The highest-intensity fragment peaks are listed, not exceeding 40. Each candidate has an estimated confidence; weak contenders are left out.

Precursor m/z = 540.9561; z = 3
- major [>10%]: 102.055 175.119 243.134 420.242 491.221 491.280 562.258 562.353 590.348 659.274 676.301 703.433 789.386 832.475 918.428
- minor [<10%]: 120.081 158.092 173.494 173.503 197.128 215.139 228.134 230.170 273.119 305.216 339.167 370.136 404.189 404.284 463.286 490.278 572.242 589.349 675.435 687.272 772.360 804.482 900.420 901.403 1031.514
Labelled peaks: 175.119 (y(1) +R), 404.189 (y(3) +ND), 491.221 (y(4) +S), 562.258 (y(5) +A), 676.301 (y(6) +N), 789.386 (y(7) +L), 918.428 (y(8) +E), 1031.514 (y(9) +L), 420.242 (b(1) +[TMTpro]-D), 491.280 (b(2) +A), 590.348 (b(3) +V), 703.433 (b(4) +L), 832.475 (b(5) +E), 158.092 (y(1)-NH3), 273.119 (y(2)-NH3), 659.274 (y(6)-NH3), 772.360 (y(7)-NH3), 900.420 (y(8)-H2O), 901.403 (y(8)-NH3), 463.286 (a(2)), 562.353 (a(3)), 675.435 (a(4)), 804.482 (a(5)), 215.139 (internal-LE-CO), 228.134 (internal-LN), 243.134 (internal-LE), 102.055 (imm E), 305.216 (whole tag)
Suggested sequence: [TMTpro]-DAVLELNASNDR - very high
PTMs: a TMTpro tag on the N-terminus; Theoretical neutral mass: 1619.8440 Da; Precursor mass error: +1.6 ppm; Share of listed intensity explained: 90%; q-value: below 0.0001; Observed mass: 1619.846 Da; Order not shown by the fragments: N10-D11

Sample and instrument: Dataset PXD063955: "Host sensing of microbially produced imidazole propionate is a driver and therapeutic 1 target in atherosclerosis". Organism: Mus musculus. Digestion of the proteins employed trypsin. Instrument and fragmentation method: Orbitrap Fusion, HCD.